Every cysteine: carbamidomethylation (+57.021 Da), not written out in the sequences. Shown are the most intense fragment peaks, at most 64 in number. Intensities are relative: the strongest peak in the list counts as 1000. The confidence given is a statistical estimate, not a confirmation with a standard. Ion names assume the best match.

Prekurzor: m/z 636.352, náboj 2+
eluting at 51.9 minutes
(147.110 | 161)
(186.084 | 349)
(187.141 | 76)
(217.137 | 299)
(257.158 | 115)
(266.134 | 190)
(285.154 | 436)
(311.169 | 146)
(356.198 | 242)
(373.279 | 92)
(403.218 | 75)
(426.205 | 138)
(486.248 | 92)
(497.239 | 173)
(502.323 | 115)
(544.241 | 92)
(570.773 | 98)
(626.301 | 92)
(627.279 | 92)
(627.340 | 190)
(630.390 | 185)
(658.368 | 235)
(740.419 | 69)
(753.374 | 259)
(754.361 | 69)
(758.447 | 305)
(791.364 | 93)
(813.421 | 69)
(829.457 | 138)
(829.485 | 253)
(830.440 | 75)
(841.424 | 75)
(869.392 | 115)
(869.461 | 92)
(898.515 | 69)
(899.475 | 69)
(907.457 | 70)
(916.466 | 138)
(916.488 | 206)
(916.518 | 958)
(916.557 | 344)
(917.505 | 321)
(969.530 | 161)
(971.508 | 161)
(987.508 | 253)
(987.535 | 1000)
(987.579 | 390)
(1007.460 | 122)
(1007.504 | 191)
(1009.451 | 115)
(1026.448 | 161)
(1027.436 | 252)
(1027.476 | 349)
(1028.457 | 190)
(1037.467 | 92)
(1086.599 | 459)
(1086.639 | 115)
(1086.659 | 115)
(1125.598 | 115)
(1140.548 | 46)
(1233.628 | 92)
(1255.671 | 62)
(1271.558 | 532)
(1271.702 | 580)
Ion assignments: 186.084 = b2; 257.158 = a3; 285.154 = b3; 356.198 = b4; 373.279 = y3; 426.205 = b5-NH3; 497.239 = b6-NH3; 502.323 = y4; 627.340 = prec-H2O^2; 630.390 = y5; 740.419 = y6-H2O; 758.447 = y6; 829.485 = y7; 898.515 = y8-H2O; 899.475 = y8-NH3; 916.518 = y8; 969.530 = y9-H2O; 987.535 = y9; 1086.599 = y10; 1125.598 = b11; 1271.702 = prec
Best candidate: ANVASAQQELLK
Confidence in the match: 0.99
Other contenders: none close
Modifications: none; Calculated monoisotopic mass: 1270.6881 Da; From protein: Fructose-bisphosphate aldolase (D915_004403, A0A4E0RDG5); Species: Fasciola hepatica; Precursor neutral mass: 1270.689 Da; Residues whose order the peaks leave open: A1-N2

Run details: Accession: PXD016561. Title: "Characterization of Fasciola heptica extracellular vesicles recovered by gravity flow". Taxon: Fasciola hepatica. Sample conditions: material: extracellular vesicles from excretory-secretory products; time: adult stage, 5 h culture; extract: gravity flow dialysis isolation. The digesting enzyme was trypsin.